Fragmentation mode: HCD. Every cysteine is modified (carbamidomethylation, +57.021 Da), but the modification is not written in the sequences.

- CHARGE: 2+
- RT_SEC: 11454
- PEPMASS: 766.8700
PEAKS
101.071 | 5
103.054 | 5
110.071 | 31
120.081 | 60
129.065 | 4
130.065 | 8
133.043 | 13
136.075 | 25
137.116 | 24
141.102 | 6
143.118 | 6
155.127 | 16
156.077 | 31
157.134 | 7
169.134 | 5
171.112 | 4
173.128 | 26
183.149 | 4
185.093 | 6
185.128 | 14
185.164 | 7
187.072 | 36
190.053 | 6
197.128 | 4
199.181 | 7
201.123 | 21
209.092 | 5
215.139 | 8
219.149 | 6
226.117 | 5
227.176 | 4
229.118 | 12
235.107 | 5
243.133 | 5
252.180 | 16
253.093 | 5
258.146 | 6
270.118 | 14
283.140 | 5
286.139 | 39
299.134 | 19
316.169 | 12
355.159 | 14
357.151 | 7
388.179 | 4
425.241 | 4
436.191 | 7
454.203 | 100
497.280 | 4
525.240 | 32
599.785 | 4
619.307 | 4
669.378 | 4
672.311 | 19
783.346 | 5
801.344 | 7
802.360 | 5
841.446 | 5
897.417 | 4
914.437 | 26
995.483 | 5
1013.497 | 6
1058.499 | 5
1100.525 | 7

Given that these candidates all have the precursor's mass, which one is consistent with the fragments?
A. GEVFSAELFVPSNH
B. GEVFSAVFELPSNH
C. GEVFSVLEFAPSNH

C

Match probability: 0.99
Marked peaks: 156.08 y1 | 270.12 y2 | 357.15 y3 | 454.20 y4 | 525.24 y5 | 672.31 y6 | 801.34 y7 | 914.44 y8 | 1013.50 y9 | 1100.53 y10 | 187.07 b2 | 286.14 b3 | 619.31 b6 | 253.09 y2-NH3 | 436.19 y4-H2O | 783.35 y7-H2O | 897.42 y8-NH3 | 995.48 y9-H2O | 258.15 a3 | 185.09 PS internal | 201.12 EV-CO internal | 215.14 LE-CO internal | 229.12 EV internal | 235.11 FS internal | 243.13 LE internal | 299.13 PSN internal | 110.07 immonium H | 120.08 immonium F